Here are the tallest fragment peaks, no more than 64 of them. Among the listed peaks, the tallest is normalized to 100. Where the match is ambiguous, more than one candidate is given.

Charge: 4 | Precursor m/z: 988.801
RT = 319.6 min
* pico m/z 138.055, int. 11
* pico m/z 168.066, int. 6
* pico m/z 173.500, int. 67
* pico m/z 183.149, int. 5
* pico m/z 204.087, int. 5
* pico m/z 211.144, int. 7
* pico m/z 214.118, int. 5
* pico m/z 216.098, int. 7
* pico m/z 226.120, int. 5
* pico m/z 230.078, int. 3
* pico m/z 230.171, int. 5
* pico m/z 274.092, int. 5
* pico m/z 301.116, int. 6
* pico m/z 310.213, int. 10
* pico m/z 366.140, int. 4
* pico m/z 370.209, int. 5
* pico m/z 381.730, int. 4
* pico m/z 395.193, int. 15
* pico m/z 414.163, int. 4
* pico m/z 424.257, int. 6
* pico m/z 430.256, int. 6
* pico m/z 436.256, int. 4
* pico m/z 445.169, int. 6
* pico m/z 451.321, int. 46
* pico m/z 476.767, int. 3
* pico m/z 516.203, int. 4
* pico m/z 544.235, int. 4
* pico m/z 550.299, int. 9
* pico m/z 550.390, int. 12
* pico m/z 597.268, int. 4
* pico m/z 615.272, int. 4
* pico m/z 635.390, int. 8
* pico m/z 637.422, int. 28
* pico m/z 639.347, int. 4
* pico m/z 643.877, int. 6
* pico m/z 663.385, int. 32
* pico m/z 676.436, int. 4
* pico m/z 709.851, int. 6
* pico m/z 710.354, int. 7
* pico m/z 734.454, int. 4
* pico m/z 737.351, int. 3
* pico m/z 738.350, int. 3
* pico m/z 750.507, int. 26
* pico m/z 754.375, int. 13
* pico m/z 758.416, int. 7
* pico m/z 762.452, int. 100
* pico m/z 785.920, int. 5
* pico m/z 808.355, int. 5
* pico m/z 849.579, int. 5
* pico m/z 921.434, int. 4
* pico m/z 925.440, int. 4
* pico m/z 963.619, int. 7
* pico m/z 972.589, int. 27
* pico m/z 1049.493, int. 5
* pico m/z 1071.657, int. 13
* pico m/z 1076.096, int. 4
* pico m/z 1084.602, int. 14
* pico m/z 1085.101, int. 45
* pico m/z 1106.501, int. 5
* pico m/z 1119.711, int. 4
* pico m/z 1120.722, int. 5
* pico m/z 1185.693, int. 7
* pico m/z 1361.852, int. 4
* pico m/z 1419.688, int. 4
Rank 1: [TMTpro]-MNIVPIVNTNDAVVPPAEPNSDLQGVNVISVK[TMTpro] [0.90]
Mods: a TMTpro tag on the N-terminus and a TMTpro tag on K32; Formula: C162[13C]14H293N41[15N]4O54S; Monoisotopic mass: 3951.1636 Da; Explained intensity: 62%; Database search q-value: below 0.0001
Assigned peaks: 451.32 = y1; 550.39 = y2; 637.42 = y3; 750.51 = y4; 849.58 = y5; 963.62 = y6; 1119.71 = y8; 1084.60 = y18^2+; 436.26 = b1; 550.30 = b2; 663.39 = b3; 762.45 = b4; 972.59 = b6; 1071.66 = b7; 1185.69 = b8; 310.21 = y3-H2O^2+; 1076.10 = y18-NH3^2+; 635.39 = a3; 734.45 = a4; 183.15 = internal PI-CO; 211.14 = internal PI; 214.12 = internal VN; 216.10 = internal NT; 230.08 = internal ND; 301.12 = internal NDA; 370.21 = internal GVNV; 395.19 = internal PPAE; 414.16 = internal PNSD; 424.26 = internal NIVP; 445.17 = internal NTND; 639.35 = internal PIVNTN; 1120.72 = y8 iso1

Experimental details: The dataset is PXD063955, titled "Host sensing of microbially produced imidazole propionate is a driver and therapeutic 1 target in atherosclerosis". The sample originates from Mus musculus. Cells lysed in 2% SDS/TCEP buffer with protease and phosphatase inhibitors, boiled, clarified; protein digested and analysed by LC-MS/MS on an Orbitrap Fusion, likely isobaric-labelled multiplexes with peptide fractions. Enzymatic digestion was performed using trypsin. The spectra come from Orbitrap Fusion, and fragmentation was by HCD.